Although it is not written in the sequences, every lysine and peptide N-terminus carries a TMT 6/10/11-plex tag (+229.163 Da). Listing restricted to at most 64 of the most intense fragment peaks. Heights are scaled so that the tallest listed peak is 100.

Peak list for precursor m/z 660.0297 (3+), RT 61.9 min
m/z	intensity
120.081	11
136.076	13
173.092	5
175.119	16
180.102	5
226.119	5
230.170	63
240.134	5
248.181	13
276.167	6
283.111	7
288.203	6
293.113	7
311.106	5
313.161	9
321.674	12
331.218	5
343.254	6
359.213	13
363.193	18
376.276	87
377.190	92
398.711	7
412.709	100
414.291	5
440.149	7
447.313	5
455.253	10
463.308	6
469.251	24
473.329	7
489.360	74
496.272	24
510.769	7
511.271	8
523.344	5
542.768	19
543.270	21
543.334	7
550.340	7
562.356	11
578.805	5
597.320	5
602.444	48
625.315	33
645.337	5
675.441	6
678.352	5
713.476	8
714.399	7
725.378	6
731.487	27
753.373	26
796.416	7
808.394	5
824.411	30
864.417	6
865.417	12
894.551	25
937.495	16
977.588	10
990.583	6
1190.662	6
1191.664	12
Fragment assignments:
* 376.276 = y1+
* 489.360 = y2+
* 602.444 = y3+
* 731.487 = y4+
* 894.551 = y5+
* 359.213 = b1+
* 496.272 = b2+
* 625.315 = b3+
* 313.161 = b3++
* 753.373 = b4+
* 377.190 = b4++
* 824.411 = b5+
* 412.709 = b5++
* 937.495 = b6+
* 469.251 = b6++
* 542.768 = b7++
* 713.476 = y4-H2O+
* 977.588 = y6-CH4SO+
* 331.218 = a1+
* 597.320 = a3+
* 725.378 = a4+
* 796.416 = a5+
* 283.111 = int. M(ox)Y-CO
* 293.113 = int. YE
* 311.106 = int. M(ox)Y
* 440.149 = int. M(ox)YE
* 136.076 = imm. Y
* 230.170 = whole tag
* 543.270 = b7++ isotope
Suggested sequence: EHEQALM(ox)YEILK
ID confidence: secure, 99%
Elemental formula: C83[13C]8H146N18[15N]2O26S
Explained intensity: 75%
Bond coverage: 11 of 11
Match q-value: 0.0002
Protein match: GH08048p (Dmel\CG1774, Q9V9W4)
Measured neutral mass: 1977.067 Da
Residues whose order the peaks leave open: none

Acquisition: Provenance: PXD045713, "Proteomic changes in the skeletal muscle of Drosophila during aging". The origin of the sample is Drosophila melanogaster. Conditions of this sample: run type: fraction series; strain: w1118; material: thorax (skeletal muscle), male; mixed conditions: age 1 week and 8 weeks; fraction: 14. Digestion protease: trypsin. Instrument: Orbitrap Fusion (fragmentation by HCD).